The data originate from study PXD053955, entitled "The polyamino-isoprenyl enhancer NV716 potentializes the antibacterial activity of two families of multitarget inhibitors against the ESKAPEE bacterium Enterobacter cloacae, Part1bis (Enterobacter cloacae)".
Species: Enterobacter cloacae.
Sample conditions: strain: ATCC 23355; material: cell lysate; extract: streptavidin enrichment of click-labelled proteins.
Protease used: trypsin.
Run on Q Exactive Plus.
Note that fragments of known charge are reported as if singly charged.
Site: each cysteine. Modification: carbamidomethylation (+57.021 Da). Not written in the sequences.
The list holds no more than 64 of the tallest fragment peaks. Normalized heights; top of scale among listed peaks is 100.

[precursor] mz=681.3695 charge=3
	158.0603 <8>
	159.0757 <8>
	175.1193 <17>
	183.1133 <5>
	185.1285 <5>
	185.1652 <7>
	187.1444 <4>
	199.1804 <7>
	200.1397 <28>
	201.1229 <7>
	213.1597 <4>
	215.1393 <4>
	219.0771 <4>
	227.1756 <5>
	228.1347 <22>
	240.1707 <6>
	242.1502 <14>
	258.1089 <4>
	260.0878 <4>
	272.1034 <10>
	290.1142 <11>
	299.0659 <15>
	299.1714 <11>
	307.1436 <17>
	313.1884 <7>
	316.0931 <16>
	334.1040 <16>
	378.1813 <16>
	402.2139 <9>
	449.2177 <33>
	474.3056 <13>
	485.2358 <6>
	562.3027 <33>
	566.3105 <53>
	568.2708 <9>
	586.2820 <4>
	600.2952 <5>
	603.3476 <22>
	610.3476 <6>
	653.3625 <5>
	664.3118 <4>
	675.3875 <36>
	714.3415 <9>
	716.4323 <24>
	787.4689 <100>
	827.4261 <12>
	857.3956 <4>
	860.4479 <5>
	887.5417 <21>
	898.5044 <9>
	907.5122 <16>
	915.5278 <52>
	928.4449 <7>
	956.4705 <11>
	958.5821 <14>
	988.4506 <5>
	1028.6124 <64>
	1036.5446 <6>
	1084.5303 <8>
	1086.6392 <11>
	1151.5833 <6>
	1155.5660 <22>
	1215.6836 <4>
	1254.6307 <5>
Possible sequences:
1. NLAGETQLEQAVILIAACK	0.55
2. NLAGETQLEQAVILLAACK	0.40
The sequence fits with Ile and with Leu.
Annotation (top candidate):
| m/z | ion |
|---|---|
| 200.1397 | a2 |
| 228.1347 | b2 |
| 242.1502 | internal LAG |
| 258.1089 | internal AGE |
| 290.1142 | y2-NH3 |
| 299.1714 | b3 |
| 307.1436 | y2 |
| 378.1813 | y3 |
| 449.2177 | y4 |
| 485.2358 | b5 |
| 562.3027 | y5 |
| 568.2708 | b6-H2O |
| 586.2820 | b6 |
| 675.3875 | y6 |
| 714.3415 | b7 |
| 827.4261 | b8 |
| 887.5417 | y8 |
| 956.4705 | b9 |
| 958.5821 | y9 |
| 1084.5303 | b10 |
| 1086.6392 | y10 |
| 1155.5660 | b11 |
| 1215.6836 | y11 |
| 1254.6307 | b12 |